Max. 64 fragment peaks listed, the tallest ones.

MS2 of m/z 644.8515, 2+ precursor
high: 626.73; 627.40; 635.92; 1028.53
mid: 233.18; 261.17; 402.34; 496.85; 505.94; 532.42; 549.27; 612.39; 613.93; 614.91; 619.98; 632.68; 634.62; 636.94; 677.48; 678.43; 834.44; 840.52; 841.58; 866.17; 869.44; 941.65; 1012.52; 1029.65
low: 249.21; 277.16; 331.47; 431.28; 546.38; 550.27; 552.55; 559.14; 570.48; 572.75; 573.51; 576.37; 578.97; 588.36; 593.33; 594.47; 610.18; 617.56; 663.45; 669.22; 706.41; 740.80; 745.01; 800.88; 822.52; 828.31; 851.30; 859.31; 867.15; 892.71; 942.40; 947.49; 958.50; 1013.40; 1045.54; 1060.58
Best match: IFSTYGAFAALK, 99%
Formula: C63H93N13O16
Calculated monoisotopic mass: 1287.6863 Da
Precursor error: +1.6 ppm
Matched intensity: 49%
Bond coverage: 7 of 11
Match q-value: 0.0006
Observed mass: 1287.688 Da
Order taken from the database: I1-F2, G6-A7, A10-K12
Annotated peaks:
331.47  y3
402.34  y4
549.27  y5
677.48  y7
840.52  y8
941.65  y9
1028.53  y10
261.17  b2
612.39  b5
958.50  b9
532.42  y5-NH3
431.28  b4-H2O
594.47  b5-H2O
869.44  b8-H2O
233.18  a2
635.92  p-H2O++
678.43  y7 13C
841.58  y8 13C

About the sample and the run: The study's record names Bathymodiolus thermophilus and Bathymodiolus azoricus. Conditions of this sample: material: gill tissue. The digestion used trypsin. MS2 resolution: low (0.5 m/z tolerance).